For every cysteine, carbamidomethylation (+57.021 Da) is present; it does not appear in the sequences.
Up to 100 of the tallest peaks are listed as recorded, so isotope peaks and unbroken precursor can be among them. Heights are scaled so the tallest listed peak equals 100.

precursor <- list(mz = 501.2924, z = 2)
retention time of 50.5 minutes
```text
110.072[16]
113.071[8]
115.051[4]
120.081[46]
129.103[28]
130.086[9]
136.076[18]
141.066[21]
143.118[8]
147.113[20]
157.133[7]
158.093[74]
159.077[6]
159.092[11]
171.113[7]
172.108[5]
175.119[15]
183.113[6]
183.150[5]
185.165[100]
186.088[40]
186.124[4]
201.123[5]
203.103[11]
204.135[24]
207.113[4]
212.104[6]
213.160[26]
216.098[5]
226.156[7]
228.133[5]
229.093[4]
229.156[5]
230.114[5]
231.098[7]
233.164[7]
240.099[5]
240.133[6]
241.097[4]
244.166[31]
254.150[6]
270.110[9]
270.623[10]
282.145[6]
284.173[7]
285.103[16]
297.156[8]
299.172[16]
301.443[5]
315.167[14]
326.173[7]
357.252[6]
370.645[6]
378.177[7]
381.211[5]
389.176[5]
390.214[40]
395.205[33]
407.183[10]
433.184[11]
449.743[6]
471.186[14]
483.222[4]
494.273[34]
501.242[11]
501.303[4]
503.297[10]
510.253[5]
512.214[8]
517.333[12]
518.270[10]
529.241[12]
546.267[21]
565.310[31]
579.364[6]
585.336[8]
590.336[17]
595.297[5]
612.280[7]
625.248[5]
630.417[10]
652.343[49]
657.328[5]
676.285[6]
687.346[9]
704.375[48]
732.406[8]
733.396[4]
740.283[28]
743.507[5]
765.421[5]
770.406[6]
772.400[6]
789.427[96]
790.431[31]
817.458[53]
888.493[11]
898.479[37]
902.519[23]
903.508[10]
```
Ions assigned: 147.113: y_1, 244.166: y_2, 357.252: y_3, 585.336: y_5, 732.406: y_6, 789.427: y_7, 902.519: y_8, 213.160: b_2, 129.103: y_1-H2O, 130.086: y_1-NH3, 226.156: y_2-H2O, 772.400: y_7-NH3, 185.165: a_2, 433.184: internal GFNN, 120.081: imm. F, 790.431: y_7 isotope
Sequence: VLGFNNLPK (near certain, 99%)
Modified residues: none; Elemental formula: C47H76N12O12; Calculated monoisotopic mass: 1000.5706 Da; Matched intensity: 30%; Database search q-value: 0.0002; Protein: Serpin B6 (serpinb14, E7EXC4); Organism: Danio rerio; Measured neutral mass: 1000.570 Da
Probable co-eluting peptide: HM[+15.9949]WPGDLSAVYGR/3 at m/z 502.24, with 175.119: y_1, 285.103: b_2, 395.205: y_3, 471.186: b_3, 494.273: y_4, 565.310: y_5, 652.343: y_6, 740.283: b_6

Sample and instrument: Sample from Danio rerio. Recorded for this sample: material: gastrointestinal tract. The peptides result from digestion with trypsin. Instrument: Q Exactive HF (fragmentation by HCD).